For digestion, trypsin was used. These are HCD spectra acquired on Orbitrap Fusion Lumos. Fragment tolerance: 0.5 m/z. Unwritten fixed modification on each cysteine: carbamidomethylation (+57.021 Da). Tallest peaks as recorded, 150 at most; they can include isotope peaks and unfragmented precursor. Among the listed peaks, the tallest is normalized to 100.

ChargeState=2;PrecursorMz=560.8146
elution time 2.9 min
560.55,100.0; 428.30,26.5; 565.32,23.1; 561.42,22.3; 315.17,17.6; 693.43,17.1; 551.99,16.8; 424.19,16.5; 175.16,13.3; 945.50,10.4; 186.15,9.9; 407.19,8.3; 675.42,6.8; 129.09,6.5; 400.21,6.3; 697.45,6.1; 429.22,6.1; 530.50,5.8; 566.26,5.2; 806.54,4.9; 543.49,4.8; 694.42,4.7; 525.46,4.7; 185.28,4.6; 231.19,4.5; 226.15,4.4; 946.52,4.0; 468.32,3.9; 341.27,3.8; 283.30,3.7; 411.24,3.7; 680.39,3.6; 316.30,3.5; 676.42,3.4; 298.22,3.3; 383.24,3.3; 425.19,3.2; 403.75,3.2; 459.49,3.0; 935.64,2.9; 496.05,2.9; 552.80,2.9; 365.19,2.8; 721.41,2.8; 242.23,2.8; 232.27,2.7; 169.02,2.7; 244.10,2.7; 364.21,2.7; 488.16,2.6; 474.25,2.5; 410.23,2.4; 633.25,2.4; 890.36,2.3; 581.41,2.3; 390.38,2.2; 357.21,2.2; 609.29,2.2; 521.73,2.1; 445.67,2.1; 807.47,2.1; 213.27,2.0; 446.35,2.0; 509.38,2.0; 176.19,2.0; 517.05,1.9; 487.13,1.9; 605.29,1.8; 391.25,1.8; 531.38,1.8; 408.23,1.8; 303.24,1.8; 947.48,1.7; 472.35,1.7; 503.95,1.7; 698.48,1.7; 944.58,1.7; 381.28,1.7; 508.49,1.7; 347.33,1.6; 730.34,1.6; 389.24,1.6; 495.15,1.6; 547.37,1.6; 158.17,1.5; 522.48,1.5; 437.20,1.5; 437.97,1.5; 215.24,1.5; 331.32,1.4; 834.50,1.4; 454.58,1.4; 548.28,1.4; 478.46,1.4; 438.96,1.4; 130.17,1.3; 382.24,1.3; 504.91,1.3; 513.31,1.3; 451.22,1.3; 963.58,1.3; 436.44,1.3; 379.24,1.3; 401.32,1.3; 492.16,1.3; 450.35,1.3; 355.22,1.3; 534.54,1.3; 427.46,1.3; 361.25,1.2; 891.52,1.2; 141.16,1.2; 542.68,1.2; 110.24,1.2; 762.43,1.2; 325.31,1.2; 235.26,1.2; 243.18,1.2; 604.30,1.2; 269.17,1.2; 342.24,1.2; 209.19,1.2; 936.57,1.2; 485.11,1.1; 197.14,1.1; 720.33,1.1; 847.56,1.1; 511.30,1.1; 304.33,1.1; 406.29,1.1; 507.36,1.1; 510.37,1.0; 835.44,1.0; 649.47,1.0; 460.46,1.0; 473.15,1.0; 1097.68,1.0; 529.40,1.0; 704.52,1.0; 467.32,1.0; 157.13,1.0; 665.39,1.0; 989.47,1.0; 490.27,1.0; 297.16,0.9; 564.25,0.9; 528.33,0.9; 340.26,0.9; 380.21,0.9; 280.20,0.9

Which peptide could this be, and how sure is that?
ANEIKHPVGR (0.99)

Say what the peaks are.
157.13 → y(1)-H2O
169.02 → b(2)-NH3
175.16 → y(1)
186.15 → b(2)
283.30 → y(5)++
297.16 → b(3)-H2O
298.22 → b(3)-NH3
315.17 → b(3)
331.32 → y(3)
400.21 → a(4)
403.75 → y(7)++
410.23 → b(4)-H2O
428.30 → y(4)
429.22 → y(4) M+1
468.32 → y(8)++
525.46 → y(9)++
551.99 → prec-H2O++
565.32 → y(5)
566.26 → y(5) M+1
675.42 → b(6)-H2O
693.43 → y(6)
694.42 → y(6) M+1
806.54 → y(7)
807.47 → y(7) M+1
935.64 → y(8)
936.57 → y(8) M+1

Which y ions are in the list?
y1, y3, y4, y5, y6, y7, y8 and y9.

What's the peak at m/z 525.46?
For m/z 525.46, the assignment is y(9)++: the last 9 residues (NEIKHPVGR), charge 2+.